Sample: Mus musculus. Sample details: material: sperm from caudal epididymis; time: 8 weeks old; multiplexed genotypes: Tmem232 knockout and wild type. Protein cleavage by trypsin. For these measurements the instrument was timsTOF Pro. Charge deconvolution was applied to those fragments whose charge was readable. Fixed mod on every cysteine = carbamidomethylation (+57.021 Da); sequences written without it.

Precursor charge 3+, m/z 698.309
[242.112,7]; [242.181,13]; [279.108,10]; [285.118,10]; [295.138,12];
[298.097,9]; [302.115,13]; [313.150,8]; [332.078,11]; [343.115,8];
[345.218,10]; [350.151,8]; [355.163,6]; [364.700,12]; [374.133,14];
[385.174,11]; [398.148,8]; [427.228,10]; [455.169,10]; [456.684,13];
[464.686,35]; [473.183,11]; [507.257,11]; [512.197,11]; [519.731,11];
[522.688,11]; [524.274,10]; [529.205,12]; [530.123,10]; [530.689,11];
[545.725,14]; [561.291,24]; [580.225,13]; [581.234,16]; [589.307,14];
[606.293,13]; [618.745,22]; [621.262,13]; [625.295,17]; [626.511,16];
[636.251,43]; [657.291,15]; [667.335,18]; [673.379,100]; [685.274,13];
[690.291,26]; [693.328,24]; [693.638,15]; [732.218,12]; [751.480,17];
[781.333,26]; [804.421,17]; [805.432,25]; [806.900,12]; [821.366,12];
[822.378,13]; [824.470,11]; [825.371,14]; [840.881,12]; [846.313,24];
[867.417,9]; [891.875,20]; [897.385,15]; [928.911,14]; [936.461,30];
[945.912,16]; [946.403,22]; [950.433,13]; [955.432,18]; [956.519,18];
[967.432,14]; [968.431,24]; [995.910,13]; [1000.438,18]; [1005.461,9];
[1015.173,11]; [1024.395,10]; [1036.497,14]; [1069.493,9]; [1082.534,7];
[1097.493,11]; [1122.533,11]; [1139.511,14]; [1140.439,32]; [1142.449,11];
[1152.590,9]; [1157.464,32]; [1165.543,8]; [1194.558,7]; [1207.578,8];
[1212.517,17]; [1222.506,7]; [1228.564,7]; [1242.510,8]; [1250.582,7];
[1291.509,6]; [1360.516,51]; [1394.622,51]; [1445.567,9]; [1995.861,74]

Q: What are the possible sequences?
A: PSQMEHAM[Oxidation]ETMMLTFHR, probability 99%

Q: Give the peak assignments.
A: 295.138 b_3-H2O; 313.150 b_3; 398.148 internal MEH; 464.686 b_8^2; 529.205 b_9^2; 636.251 b_11-H2O^2; 673.379 y_5; 781.333 b_7; 804.421 y_6; 825.371 y_13^2; 945.912 y_15-H2O^2; 946.403 y_15-NH3^2; 1036.497 y_8; 1140.439 b_10-H2O; 1165.543 y_9; 1995.861 y_16